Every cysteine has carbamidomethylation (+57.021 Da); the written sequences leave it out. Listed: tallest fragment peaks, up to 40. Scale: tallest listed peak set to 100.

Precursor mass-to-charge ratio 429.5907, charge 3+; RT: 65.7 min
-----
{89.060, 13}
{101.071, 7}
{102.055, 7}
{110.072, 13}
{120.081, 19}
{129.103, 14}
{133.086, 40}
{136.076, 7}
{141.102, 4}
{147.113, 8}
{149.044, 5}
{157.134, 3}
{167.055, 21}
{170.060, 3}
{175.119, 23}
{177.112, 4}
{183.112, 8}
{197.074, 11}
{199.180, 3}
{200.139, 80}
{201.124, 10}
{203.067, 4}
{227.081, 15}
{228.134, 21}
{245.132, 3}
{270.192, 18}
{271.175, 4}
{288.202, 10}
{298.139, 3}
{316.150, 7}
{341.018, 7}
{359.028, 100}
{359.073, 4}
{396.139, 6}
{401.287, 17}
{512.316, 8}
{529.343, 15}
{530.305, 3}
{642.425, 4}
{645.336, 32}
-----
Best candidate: RLPYDLQLIR, 99%
Chemical formula: C59H99N17O15
Precursor error: -0.3 ppm
Bond coverage: 7 of 9
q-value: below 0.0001
Protein match: PLD phosphodiesterase domain-containing protein (MXAN_4280, Q1D4G8)
Precursor neutral mass: 1285.750 Da
Assigned peaks: [(101.071, "immonium Q"), (136.076, "immonium Y"), (175.119, "y1"), (270.192, "b2"), (271.175, "y2-NH3"), (288.202, "y2"), (401.287, "y3"), (512.316, "y4-NH3"), (529.343, "y4"), (530.305, "b4"), (642.425, "y5"), (645.336, "b5")]

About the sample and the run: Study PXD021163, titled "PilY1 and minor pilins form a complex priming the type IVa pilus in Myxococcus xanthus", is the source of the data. This sample is of Myxococcus xanthus DK 1622 origin. Conditions of this sample: strain: DK1622 derivative. Proteins were proteolysed with trypsin. These spectra were measured on Q Exactive.